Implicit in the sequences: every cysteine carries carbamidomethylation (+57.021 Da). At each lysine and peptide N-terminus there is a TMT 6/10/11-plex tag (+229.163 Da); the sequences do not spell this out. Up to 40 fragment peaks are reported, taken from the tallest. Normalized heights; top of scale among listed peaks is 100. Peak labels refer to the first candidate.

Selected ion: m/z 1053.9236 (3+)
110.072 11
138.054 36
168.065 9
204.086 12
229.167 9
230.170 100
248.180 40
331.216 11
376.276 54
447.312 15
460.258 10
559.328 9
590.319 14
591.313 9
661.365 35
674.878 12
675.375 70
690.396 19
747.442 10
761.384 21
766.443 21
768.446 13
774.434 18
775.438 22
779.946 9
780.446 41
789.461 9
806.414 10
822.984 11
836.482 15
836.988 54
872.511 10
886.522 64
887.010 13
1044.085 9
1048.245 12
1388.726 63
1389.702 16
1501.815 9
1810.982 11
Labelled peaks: whole tag at 230.170, y(1) at 376.276, y(2) at 447.312, y(3)-NH3 at 559.328, b(8) 2+ at 675.375, y(4) at 690.396, b(10) 2+ at 780.446, y(5) at 789.461, b(6) at 806.414, b(11) 2+ at 836.988, b(12) 2+ at 886.522, prec-NH3 3+ at 1048.245, y(11) at 1388.726, y(15) at 1810.982
Top hit: SSEATTWKPLLVPASTENVNEAK
Assignment confidence: strong
Runners-up: none close
PTMs: only the fixed ones
Elemental formula: C132[13C]12H234N31[15N]3O44
Share of listed intensity explained: 57%
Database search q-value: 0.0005
Source protein: Inter-alpha-trypsin inhibitor heavy chain H4 (ITIH4, Q3T052)
Species: Bos taurus
Measured neutral mass: 3158.749 Da

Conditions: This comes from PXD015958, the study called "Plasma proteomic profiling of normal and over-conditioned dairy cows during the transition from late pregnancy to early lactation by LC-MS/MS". The sample was sourced from Bos taurus. The study asks how the plasma proteome of dairy cows changes during the transition from late pregnancy to early lactation, and whether it differs between over-conditioned (high body condition score) and normal cows. Plasma from 5 cows per group at days -49, +7 and +21 relative to calving was measured by TMT 10plex quantitative proteomics, with a pooled internal standard in each plex. The digesting enzyme was trypsin. Mass spectrometer used: Q Exactive Plus.